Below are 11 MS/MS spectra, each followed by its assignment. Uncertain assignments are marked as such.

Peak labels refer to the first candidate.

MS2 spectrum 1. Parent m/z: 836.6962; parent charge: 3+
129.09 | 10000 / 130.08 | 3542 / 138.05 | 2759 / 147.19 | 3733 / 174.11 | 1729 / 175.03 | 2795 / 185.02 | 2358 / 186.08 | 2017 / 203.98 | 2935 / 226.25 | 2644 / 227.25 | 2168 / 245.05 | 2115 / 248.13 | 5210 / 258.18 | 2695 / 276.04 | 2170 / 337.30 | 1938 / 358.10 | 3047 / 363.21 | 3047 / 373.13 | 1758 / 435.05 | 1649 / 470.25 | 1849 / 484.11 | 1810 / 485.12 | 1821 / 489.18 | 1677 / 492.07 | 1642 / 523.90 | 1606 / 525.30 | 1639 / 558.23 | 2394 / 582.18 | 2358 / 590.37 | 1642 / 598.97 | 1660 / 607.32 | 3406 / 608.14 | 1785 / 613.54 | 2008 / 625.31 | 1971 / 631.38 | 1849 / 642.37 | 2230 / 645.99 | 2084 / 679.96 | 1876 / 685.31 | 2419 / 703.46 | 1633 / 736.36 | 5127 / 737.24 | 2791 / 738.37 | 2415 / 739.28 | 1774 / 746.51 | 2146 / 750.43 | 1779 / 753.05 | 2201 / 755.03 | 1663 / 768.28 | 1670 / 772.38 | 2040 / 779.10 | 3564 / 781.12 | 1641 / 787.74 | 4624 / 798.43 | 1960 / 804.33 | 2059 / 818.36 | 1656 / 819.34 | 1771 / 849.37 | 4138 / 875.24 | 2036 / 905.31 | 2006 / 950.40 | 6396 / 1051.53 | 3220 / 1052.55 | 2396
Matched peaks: none
Candidates, best first: no reliable match

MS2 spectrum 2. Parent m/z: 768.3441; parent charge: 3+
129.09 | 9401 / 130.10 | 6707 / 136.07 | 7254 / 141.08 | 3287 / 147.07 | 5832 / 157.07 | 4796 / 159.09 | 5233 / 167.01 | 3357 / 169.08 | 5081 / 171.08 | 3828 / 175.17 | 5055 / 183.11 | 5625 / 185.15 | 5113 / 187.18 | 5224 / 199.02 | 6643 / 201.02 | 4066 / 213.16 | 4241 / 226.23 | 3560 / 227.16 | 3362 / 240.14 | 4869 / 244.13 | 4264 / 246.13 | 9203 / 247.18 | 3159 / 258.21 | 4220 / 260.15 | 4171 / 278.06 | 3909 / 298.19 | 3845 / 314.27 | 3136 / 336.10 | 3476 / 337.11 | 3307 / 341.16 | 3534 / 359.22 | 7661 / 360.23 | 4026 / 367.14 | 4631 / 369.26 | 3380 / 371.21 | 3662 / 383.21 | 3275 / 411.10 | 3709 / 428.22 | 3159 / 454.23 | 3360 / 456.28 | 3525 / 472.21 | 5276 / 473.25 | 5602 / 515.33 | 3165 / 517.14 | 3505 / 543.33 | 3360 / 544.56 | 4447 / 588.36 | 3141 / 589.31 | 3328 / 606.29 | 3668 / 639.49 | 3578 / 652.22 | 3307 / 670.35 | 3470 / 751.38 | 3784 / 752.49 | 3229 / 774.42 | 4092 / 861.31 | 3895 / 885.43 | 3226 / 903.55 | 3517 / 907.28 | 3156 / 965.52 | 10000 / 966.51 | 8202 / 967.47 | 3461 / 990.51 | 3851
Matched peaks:
y1 147.07
y2 260.15
y3 359.22
y4 473.25
y7 774.42
y8 903.55
y9 990.51
y10++ 544.56
b2 258.21
y1-H2O 129.09
imm. Y 136.07
Candidates, best first: {"EKPS[Phospho]YDTEADPSEGLMNVLK": "tentative", "EKPSYDT[Phospho]EADPSEGLMNVLK": "speculative", "EKPSY[Phospho]DTEADPSEGLMNVLK": "speculative"}
These differ only in where the modification sits.
Taxon: Mus musculus

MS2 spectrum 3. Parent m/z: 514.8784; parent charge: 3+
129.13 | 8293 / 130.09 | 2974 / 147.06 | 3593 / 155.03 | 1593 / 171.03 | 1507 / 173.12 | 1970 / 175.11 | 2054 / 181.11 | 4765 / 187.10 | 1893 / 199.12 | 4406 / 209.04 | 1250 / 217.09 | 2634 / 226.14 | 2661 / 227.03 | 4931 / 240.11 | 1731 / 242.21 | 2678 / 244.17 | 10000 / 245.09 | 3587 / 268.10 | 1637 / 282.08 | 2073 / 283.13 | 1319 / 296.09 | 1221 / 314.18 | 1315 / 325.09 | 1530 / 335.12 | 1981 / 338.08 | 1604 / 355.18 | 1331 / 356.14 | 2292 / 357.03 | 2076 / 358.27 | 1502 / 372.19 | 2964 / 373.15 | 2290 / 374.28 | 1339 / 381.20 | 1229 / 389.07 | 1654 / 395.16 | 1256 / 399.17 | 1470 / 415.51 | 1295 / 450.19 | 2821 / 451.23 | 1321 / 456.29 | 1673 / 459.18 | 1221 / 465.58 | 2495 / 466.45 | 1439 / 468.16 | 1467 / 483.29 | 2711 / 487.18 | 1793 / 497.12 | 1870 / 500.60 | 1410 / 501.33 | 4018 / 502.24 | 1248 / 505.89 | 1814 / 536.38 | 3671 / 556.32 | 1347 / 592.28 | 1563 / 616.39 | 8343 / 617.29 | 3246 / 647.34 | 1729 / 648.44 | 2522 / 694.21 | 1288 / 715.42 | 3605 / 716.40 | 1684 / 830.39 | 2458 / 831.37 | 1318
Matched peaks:
y1 147.06
y2 244.17
y3 372.19
y4 501.33
y5 616.39
y6 715.42
y7 830.39
y1-H2O 129.13
y2-H2O 226.14
y4-H2O 483.29
y10-H3PO4++ 536.38
b2-H2O 227.03
b3-H2O 356.14
a2 217.09
y4 iso1 502.24
y5 iso1 617.29
y6 iso1 716.40
y7 iso1 831.37
Candidates, best first: {"EDEAS[Phospho]TDVDEKPK": "good", "EDEAST[Phospho]DVDEKPK": "speculative"}
These differ only in where the modification sits.
Chemical formula: C59H96N15O31P | Monoisotopic mass: 1541.6134 Da | Taxon: Mus musculus | Residues the ladder does not order: E1-T6

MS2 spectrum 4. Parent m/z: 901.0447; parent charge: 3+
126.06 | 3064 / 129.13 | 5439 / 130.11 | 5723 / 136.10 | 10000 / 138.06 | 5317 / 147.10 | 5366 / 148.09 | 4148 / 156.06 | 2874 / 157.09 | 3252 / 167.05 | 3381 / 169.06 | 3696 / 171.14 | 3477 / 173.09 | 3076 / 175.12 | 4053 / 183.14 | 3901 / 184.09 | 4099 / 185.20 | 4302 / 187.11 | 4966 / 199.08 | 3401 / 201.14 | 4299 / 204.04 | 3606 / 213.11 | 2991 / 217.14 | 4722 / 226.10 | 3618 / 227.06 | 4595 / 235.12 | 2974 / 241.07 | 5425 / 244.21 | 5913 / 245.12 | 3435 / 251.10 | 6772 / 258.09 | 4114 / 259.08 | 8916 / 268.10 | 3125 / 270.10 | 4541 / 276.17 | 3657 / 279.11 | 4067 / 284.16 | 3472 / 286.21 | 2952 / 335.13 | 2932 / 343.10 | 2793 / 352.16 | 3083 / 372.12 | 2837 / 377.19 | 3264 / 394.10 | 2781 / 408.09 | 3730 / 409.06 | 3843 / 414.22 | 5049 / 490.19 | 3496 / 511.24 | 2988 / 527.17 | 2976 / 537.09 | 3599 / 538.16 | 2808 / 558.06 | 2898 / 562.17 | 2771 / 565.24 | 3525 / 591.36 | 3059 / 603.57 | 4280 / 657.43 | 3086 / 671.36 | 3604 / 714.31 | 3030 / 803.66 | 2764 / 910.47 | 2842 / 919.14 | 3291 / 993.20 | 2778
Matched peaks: none
Candidates, best first: no confident match

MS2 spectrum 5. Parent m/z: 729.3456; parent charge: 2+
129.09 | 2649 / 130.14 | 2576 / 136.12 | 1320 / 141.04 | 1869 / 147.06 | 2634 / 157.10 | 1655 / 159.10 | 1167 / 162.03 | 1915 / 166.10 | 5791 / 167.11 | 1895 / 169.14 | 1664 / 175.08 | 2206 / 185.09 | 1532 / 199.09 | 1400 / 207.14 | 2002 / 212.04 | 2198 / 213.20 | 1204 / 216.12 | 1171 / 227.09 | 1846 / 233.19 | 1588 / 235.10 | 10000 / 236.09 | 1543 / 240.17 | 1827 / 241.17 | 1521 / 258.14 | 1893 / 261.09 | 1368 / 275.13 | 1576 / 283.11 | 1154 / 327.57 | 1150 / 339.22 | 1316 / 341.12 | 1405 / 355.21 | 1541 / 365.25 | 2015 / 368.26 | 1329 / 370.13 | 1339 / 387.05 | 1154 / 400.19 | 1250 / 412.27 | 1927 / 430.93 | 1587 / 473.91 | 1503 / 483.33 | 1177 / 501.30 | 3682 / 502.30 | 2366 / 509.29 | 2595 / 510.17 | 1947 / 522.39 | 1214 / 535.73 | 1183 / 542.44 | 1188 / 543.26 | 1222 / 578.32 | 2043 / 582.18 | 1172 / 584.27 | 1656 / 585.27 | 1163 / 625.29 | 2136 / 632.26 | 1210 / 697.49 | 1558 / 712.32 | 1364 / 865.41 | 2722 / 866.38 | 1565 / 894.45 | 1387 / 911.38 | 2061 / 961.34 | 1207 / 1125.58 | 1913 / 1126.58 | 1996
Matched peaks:
y1 147.06
y2 275.13
y4 501.30
y9 1126.58
b2 235.10
y1-H2O 129.09
y2-NH3 258.14
y4-H2O 483.33
y5-H3PO4 584.27
y6-H3PO4 697.49
y8-H3PO4 865.41
y10-H3PO4 1125.58
a2 207.14
imm. Y 136.12
Candidates, best first: {"PHPYPALT[Phospho]PEQK": "firm"}
Chemical formula: C64H97N16O21P | Monoisotopic mass: 1456.6752 Da | Taxon: Mus musculus | Residues the ladder does not order: P1-H2, Y4-T8, P9-E10

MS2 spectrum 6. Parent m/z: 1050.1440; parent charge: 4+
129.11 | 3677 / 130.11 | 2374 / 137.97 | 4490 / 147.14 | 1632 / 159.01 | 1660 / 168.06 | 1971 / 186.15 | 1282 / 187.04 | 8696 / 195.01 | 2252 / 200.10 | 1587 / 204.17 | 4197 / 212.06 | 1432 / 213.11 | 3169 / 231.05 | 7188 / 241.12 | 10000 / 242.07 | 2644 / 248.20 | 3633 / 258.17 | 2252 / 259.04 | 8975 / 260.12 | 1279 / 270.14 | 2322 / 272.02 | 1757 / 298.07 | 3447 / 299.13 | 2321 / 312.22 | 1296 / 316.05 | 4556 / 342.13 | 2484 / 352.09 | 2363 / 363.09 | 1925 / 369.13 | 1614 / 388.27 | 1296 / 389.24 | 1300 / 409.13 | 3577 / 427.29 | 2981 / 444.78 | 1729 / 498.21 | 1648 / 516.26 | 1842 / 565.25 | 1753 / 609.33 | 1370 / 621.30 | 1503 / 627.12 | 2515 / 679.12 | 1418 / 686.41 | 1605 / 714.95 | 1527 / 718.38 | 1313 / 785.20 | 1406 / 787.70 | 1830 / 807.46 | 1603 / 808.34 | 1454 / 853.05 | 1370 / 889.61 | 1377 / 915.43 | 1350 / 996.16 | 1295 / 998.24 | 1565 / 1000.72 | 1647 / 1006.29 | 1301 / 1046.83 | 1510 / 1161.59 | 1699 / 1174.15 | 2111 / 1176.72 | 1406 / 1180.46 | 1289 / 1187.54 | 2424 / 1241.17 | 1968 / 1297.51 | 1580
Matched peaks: none
Candidates, best first: not identified

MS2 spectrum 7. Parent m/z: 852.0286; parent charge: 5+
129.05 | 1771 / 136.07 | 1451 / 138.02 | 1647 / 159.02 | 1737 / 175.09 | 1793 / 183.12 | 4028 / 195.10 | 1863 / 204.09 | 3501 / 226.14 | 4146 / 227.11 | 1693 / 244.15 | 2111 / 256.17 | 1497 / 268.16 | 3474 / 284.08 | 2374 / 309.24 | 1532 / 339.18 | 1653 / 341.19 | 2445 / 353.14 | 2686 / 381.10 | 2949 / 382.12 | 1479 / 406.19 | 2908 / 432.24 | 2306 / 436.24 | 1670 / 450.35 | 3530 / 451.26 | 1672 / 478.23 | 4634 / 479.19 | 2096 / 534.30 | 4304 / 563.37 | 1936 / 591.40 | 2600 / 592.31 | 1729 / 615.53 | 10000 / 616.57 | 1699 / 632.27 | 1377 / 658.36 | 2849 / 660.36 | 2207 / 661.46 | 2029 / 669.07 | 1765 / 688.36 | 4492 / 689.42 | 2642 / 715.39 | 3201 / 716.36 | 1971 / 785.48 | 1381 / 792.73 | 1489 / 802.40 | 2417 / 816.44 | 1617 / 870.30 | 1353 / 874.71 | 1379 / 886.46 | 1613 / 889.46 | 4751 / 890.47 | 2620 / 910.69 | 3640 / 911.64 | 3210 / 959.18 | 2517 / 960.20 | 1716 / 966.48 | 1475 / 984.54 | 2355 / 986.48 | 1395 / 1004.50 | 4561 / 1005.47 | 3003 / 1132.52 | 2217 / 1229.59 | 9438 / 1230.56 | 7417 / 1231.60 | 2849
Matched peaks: none
Candidates, best first: not identified

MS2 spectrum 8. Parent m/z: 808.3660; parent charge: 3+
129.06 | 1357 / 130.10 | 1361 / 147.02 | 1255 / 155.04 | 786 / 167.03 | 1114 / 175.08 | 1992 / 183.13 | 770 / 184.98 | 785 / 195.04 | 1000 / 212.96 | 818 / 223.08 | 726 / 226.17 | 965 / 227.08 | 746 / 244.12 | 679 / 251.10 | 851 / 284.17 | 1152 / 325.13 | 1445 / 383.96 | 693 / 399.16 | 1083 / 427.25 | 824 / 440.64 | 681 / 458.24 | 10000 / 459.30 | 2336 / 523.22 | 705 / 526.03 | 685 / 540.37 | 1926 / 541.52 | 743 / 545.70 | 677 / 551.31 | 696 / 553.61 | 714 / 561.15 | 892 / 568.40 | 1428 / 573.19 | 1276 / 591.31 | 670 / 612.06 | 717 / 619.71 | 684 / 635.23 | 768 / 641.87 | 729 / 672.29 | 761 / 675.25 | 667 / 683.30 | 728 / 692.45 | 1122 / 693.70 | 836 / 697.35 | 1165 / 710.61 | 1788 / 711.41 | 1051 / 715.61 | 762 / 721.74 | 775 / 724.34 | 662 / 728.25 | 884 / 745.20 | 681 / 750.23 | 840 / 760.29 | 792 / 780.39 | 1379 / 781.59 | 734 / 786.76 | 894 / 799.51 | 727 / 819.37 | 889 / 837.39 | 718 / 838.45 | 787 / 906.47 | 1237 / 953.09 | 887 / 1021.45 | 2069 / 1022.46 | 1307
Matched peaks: none
Candidates, best first: no peptide assigned

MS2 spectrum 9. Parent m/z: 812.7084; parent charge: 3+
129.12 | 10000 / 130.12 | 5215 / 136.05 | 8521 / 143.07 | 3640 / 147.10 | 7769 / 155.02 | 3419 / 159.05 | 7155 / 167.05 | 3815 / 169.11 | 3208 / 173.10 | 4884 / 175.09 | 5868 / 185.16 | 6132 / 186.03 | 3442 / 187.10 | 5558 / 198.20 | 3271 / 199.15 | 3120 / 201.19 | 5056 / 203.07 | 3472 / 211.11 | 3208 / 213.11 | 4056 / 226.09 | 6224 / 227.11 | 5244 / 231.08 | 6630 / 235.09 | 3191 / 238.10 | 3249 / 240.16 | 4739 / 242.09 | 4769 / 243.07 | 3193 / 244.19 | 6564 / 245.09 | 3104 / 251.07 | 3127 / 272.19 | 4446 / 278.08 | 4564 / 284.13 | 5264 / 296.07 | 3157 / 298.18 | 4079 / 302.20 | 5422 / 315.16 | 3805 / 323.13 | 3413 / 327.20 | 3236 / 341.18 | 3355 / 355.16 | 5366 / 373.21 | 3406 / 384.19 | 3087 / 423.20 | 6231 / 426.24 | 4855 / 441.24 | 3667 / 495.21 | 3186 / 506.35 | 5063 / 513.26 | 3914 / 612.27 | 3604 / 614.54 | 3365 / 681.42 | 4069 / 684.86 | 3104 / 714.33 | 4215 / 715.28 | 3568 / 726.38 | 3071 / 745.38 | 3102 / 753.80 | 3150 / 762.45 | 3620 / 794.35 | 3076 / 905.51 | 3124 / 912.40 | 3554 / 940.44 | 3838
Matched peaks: none
Candidates, best first: unidentified

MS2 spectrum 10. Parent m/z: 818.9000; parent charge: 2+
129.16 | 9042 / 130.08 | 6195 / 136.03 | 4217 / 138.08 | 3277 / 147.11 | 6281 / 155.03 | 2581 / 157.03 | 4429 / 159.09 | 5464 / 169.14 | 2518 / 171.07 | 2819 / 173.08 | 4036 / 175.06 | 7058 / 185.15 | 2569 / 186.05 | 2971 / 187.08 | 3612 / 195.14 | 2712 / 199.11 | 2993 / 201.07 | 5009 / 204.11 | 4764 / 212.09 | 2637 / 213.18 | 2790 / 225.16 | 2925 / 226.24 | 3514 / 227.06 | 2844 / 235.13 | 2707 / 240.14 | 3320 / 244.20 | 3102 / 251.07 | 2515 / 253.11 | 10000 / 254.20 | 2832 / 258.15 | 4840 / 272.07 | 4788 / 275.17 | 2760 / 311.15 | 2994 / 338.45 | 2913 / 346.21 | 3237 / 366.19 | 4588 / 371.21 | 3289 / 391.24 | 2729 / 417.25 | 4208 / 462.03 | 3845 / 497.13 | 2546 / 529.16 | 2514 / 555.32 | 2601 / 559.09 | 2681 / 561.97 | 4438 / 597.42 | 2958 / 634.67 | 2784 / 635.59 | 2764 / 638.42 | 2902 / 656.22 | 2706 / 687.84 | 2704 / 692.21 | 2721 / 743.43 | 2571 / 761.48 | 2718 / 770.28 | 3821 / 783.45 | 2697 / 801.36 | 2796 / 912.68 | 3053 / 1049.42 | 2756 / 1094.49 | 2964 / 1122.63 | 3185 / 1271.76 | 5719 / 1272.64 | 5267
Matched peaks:
y1 147.11
y2 275.17
y3 346.21
y4 417.25
b2 201.07
y1-H2O 129.16
b6-H3PO4 638.42
b10-H3PO4 1122.63
b10-H3PO4++ 561.97
b11-H3PO4++ 597.42
a2 173.08
y5-NH3 or y9++ 529.16
parent-H3PO4++ 770.28
Candidates, best first: {"TVS[Phospho]PDRLELEAAQK": "good", "T[Phospho]VSPDRLELEAAQK": "speculative"}
These differ only in where the modification sits.
Chemical formula: C66H114N19O27P | Monoisotopic mass: 1635.7869 Da | Taxon: Mus musculus | Residues the ladder does not order: T1-V2, S3-E10

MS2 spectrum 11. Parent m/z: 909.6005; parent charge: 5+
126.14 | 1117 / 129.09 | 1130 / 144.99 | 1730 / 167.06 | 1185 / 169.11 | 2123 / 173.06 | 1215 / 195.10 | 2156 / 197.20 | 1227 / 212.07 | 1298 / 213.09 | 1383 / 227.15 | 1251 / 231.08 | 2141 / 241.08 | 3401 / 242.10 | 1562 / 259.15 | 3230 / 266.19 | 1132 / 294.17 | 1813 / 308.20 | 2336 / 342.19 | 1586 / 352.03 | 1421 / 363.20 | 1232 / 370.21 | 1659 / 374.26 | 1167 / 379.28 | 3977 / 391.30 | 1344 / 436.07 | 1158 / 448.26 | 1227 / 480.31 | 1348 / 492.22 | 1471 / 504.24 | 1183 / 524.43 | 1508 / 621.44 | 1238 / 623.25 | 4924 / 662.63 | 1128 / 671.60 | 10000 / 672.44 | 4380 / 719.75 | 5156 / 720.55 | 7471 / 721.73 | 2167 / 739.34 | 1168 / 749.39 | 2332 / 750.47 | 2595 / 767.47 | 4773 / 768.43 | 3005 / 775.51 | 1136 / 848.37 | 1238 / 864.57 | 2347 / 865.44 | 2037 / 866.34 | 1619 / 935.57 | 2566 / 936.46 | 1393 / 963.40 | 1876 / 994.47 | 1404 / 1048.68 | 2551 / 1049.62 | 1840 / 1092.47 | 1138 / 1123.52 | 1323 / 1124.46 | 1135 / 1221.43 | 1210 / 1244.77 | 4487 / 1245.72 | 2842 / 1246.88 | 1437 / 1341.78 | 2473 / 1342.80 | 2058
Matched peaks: none
Candidates, best first: unassigned

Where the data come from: Sample source (organism): Mus musculus. Instrument for these spectra: Orbitrap Fusion Lumos. MS2 resolution: low (0.5 m/z tolerance).